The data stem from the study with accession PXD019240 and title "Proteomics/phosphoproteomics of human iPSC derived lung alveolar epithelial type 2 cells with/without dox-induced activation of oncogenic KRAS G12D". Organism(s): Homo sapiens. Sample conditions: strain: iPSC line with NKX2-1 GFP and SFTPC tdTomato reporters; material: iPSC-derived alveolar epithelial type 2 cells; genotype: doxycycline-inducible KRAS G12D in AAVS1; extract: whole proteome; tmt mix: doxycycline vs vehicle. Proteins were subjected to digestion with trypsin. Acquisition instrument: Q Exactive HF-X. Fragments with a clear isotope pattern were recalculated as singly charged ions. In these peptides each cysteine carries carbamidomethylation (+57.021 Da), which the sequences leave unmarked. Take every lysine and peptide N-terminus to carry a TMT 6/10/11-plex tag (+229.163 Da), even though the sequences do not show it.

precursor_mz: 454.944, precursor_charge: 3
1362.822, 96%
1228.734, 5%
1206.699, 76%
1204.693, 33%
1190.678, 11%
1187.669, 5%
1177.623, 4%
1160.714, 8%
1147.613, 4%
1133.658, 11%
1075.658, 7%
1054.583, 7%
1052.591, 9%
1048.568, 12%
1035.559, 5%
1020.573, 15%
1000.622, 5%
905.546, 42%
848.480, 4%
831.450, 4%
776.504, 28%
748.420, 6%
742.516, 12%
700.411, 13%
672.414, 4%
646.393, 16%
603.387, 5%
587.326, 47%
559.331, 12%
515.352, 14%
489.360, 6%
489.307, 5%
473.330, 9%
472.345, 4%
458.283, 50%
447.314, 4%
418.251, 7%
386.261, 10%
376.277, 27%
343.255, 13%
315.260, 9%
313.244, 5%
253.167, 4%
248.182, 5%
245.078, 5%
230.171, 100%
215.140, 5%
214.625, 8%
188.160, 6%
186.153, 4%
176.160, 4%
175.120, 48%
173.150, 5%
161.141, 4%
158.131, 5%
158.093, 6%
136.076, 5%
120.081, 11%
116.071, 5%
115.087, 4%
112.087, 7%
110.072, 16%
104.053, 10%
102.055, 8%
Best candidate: IDEIMKR (very strong)
Modifications: only the fixed ones | Molecular formula: C54[13C]8H109N13[15N]2O16S | Calculated monoisotopic mass: 1361.8107 Da | Intensity explained: 58% | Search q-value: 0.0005 | Source protein: MAP7 domain-containing protein 2 (MAP7D2, Q96T17) | Residues: 544-550
Interpreted peaks:
ion	m/z
immonium E	102.055
immonium M	104.053
immonium R-NH3	112.087
y1-NH3	158.093
y1	175.120
cleaved tag	230.171
a1	315.260
b1	343.255
b2	458.283
y2-NH3	515.352
a3	559.331
b3	587.326
y3-NH3	646.393
a4	672.414
b4	700.411
y4	776.504
b5	831.450
y5	905.546
y6	1020.573
precursor	1362.822